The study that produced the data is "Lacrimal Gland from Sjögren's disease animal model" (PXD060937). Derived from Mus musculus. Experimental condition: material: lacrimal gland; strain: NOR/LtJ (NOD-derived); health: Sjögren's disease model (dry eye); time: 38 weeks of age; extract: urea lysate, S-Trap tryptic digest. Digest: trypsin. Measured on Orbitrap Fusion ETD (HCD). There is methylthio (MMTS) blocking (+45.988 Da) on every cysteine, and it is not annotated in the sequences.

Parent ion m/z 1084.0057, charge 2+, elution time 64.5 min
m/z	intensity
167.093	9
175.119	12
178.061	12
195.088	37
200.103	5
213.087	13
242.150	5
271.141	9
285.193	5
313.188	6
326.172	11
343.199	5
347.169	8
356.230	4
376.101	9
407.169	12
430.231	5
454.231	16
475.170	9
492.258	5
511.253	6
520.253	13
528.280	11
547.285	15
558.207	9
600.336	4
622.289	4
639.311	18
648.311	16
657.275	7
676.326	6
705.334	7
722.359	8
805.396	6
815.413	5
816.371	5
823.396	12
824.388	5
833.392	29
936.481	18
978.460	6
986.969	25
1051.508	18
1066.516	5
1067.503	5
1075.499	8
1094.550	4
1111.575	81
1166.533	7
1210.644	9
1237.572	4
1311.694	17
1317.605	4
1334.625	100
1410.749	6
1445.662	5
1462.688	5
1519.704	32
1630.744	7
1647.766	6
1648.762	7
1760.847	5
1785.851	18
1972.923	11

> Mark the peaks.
[(175.119, "y(1)"), (347.169, "y(3)"), (547.285, "y(5)"), (676.326, "y(6)"), (823.396, "y(7)"), (936.481, "y(8)"), (1051.508, "y(9)"), (1166.533, "y(10)"), (1237.572, "y(11)"), (1334.625, "y(12)"), (1462.688, "y(13)"), (1519.704, "y(14)"), (1647.766, "y(15)"), (824.388, "y(15)++"), (1760.847, "y(16)"), (1972.923, "y(18)"), (986.969, "y(18)++"), (195.088, "b(2)"), (407.169, "b(4)"), (520.253, "b(5)"), (648.311, "b(6)"), (705.334, "b(7)"), (833.392, "b(8)"), (1317.605, "y(12)-NH3"), (1445.662, "y(13)-NH3"), (1630.744, "y(15)-NH3"), (978.460, "y(18)-NH3++"), (816.371, "b(8)-NH3"), (167.093, "a(2)"), (492.258, "a(5)"), (805.396, "a(8)"), (1075.499, "precursor-NH3++"), (213.087, "PD internal"), (242.150, "LQ internal"), (326.172, "PDL internal"), (454.231, "PDLQ internal"), (511.253, "PDLQG internal"), (639.311, "PDLQGQ internal"), (1648.762, "y(15) 13C")]

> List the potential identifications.
* GHPDLQGQPADDIFESIGDR, probability 99%

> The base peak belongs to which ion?
m/z 1334.625, ion y(12), the last 12 residues (PADDIFESIGDR), charge 1+.

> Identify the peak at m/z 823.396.
That's y(7) at m/z 823.396, in other words the last 7 residues (FESIGDR), charge 1+.

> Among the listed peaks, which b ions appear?
b2, b4, b5, b6, b7 and b8.

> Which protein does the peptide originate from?
Protein ERGIC-53 (Lman1, Q9D0F3), residues 318 to 337.